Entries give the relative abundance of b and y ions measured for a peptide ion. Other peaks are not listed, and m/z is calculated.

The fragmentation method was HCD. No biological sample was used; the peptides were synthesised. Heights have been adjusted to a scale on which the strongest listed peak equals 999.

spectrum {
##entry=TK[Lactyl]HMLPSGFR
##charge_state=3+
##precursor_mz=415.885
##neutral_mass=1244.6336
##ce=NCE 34
Ion m/z	Height	Ion
175.119	291	y1+
220.119	28	b3++
282.150	149	y5++
302.171	100	b2+
322.187	32	y2+
379.209	162	y3+
439.230	999	b3+
466.241	550	y4+
563.294	795	y5+
570.270	159	b4+
676.378	28	y6+
683.354	29	b5+
807.418	16	y7+
}

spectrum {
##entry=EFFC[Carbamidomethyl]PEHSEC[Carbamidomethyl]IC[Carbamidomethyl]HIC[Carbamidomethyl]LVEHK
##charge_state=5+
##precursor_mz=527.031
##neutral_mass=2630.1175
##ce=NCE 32
Ion m/z	Height	Ion
147.113	706	y1+
207.111	15	y3++
256.645	17	y4++
277.118	261	b2+
284.172	682	y2+
300.165	19	y7+++
399.195	147	y9+++
413.214	211	y3+
449.744	29	y7++
512.283	391	y4+
518.274	298	y8++
584.217	13	b4+
607.945	289	y14+++
625.367	230	y5+
650.959	82	y15+++
654.831	298	y10++
683.310	999	y16+++
734.846	356	y11++
736.653	82	y17+++
785.397	527	y6+
799.368	164	y12++
810.313	42	b6+
842.884	407	y13++
898.482	66	y7+
911.413	53	y14++
}

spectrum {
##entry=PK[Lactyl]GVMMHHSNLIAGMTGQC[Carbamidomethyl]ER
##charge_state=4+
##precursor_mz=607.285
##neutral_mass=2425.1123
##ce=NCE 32
Ion m/z	Height	Ion
175.119	468	y1+
293.157	15	b5++
298.176	220	b2+
304.162	46	y2+
355.198	58	b3+
397.851	150	b10+++
427.207	66	b7++
454.266	48	b4+
469.695	35	y8++
473.241	56	b12+++
495.736	19	b8++
496.920	71	b13+++
596.273	335	b10++
618.297	6	y11++
649.272	233	y5+
652.816	999	b11++
709.358	250	b12++
716.347	65	b6+
718.835	7	y13++
744.876	135	b13++
750.320	39	y6+
751.341	8	b20+++
773.387	505	b14++
838.907	13	b15++
853.406	103	b7+
986.934	10	y17++
1064.979	13	y19++
1436.662	6	y13+
}

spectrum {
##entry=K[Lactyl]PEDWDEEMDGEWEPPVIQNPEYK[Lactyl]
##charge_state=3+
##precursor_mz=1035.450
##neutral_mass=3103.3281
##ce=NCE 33
Ion m/z	Height	Ion
298.176	180	b2+
427.219	300	b3+
542.246	462	b4+
728.325	211	b5+
843.352	521	b6+
972.395	489	b7+
1101.437	999	b8+
1347.505	351	b10+
1404.526	190	b11+
1533.569	433	b12+
}

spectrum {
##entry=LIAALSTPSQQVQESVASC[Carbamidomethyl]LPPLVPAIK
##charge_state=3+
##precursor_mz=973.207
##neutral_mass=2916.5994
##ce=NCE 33
Ion m/z	Height	Ion
147.113	131	y1+
227.175	174	b2+
260.197	130	y2+
298.213	188	b3+
331.234	52	y3+
369.250	366	b4+
417.776	141	y8++
428.287	999	y4+
482.334	122	b5+
527.355	121	y5+
569.366	46	b6+
640.439	44	y6+
670.413	29	b7+
737.492	108	y7+
834.545	996	y8+
947.629	75	y9+
1107.659	68	y10+
1110.615	60	b11+
1194.692	144	y11+
1209.684	69	b12+
1265.729	130	y12+
}

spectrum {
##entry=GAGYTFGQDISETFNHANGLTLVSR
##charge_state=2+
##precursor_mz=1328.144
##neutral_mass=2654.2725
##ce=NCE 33
Ion m/z	Height	Ion
129.066	37	b2+
175.119	286	y1+
186.087	156	b3+
262.151	558	y2+
349.151	108	b4+
361.219	337	y3+
450.198	160	b5+
474.303	297	y4+
575.351	461	y5+
597.267	130	b6+
654.288	75	b7+
688.435	148	y6+
715.381	52	y13++
745.457	636	y7+
779.902	23	y14++
782.347	56	b8+
823.418	62	y15++
859.500	750	y8+
879.960	77	y16++
897.374	92	b9+
930.537	999	y9+
937.474	58	y17++
1010.458	51	b10+
1030.014	185	y19++
1067.596	764	y10+
1097.490	43	b11+
1103.548	115	y20++
1154.072	136	y21++
1181.639	602	y11+
1235.604	34	y22++
1264.114	32	y23++
1299.633	48	y24++
1429.755	536	y13+
1558.797	318	y14+
1645.829	884	y15+
1725.750	45	b16+
1758.913	272	y16+
1796.787	32	b17+
1873.940	234	y17+
}

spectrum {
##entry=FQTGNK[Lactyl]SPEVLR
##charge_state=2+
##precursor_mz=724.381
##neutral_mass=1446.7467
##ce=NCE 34
Ion m/z	Height	Ion
175.119	393	y1+
276.134	368	b2+
288.203	166	y2+
377.182	115	b3+
387.271	100	y3+
613.367	522	y5+
700.399	608	y6+
748.362	116	b6+
900.515	216	y7+
1014.558	110	y8+
1071.579	447	y9+
1172.627	999	y10+
}

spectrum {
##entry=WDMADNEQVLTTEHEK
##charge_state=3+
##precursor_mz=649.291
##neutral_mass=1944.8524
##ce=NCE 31
Ion m/z	Height	Ion
147.113	395	y1+
276.155	164	y2+
302.114	403	b2+
372.680	7	y6++
413.214	386	y3+
429.222	169	y7++
433.154	215	b3+
478.756	63	y8++
504.191	60	b4+
542.257	180	y4+
542.785	104	y9++
619.218	72	b5+
643.305	206	y5+
733.261	49	b6+
744.352	742	y6+
822.880	75	y14++
857.436	999	y7+
862.304	60	b7+
900.381	23	b15++
956.505	304	y8+
990.362	137	b8+
1084.563	104	y9+
1213.606	16	y10+
}